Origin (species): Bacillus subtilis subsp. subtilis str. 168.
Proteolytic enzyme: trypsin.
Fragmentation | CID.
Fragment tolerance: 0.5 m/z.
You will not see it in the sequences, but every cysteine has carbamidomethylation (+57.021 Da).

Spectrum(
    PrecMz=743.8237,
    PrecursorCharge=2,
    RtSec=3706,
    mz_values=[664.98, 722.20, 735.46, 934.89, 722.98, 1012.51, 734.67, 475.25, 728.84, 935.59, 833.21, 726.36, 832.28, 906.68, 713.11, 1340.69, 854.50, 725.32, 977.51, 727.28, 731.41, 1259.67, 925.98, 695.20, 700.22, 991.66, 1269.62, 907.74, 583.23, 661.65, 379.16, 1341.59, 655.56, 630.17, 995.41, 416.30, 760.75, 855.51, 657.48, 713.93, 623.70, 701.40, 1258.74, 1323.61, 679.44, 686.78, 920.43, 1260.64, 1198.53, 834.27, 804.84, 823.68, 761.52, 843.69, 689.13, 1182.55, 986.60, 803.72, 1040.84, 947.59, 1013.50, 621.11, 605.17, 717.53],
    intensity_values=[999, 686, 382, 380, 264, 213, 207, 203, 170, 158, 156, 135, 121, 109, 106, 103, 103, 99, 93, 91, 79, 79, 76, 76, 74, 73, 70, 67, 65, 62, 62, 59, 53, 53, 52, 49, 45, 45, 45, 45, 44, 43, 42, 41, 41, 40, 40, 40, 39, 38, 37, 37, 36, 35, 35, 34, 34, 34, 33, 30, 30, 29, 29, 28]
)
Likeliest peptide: [+43.0058]-DYGMGSSRDWAAK
Probability correct: 85%
Alternative assignments: another sequence or form (prob. 15%)
Chemical formula: C62H91N19O22S
Calculated mass: 1485.6307 Da
Precursor error: +1.5 ppm
Bond coverage: 9 of 12
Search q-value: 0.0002
Species: Bacillus subtilis
Precursor neutral mass: 1485.633 Da
Peaks accounted for:
* 475.25 = y4+
* 833.21 = y7+
* 920.43 = y8+
* 977.51 = y9+
* 664.98 = y12++
* 379.16 = b3+
* 1012.51 = b9+
* 1198.53 = b10+
* 1269.62 = b11+
* 1340.69 = b12+
* 995.41 = b9-NH3+
* 1323.61 = b12-NH3+
* 734.67 = precursor-H2O++
* 834.27 = y7+ isotope
* 1013.50 = b9+ isotope
* 1341.59 = b12+ isotope